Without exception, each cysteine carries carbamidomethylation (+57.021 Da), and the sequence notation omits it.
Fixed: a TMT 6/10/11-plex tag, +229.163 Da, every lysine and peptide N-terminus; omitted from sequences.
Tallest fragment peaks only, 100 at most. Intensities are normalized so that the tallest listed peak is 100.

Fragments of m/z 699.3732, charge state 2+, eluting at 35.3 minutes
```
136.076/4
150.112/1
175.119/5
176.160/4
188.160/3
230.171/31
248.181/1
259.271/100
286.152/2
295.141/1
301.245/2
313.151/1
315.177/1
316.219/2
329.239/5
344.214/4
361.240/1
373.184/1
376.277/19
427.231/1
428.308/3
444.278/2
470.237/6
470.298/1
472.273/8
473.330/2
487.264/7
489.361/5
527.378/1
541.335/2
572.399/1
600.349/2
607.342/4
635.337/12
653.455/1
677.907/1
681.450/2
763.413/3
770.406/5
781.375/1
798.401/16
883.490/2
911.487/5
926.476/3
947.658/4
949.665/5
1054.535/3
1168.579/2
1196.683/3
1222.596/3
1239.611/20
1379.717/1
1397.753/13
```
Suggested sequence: NQYYIPSQR
Probability correct: 99%
Modified residues: only the fixed ones
Molecular formula: C60[13C]4H97N16[15N]O18
Intensity explained: 38%
Bond coverage: 6 of 8
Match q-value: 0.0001
Protein match: Uncharacterized protein YaaC (yaaC, P37526)
Location: 240-248
Protein's organism: Bacillus subtilis
Order not fixed by the main ion series: P6-Q8
Peak annotations: 230.17 intact tag | 798.40 b4 | 635.34 b3 | 472.27 b2 | 487.26 y4 | 470.24 y4-NH3 | 175.12 y1 | 770.41 a4 | 911.49 b5 | 344.21 b1 | 607.34 a3 | 136.08 imm Y | 926.48 y7 | 763.41 y6 | 1054.54 y8 | 444.28 a2 | 883.49 a5 | 600.35 y5 | 316.22 a1 | 286.15 y2-NH3 | 373.18 y3-NH3 | 313.15 internal PSQ | 295.14 internal PSQ-H2O | 781.38 b4-NH3

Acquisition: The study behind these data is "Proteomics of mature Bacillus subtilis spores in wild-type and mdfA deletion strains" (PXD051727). The sample under study is from Bacillus subtilis PY79. Digested with trypsin. Data acquired on Orbitrap Fusion.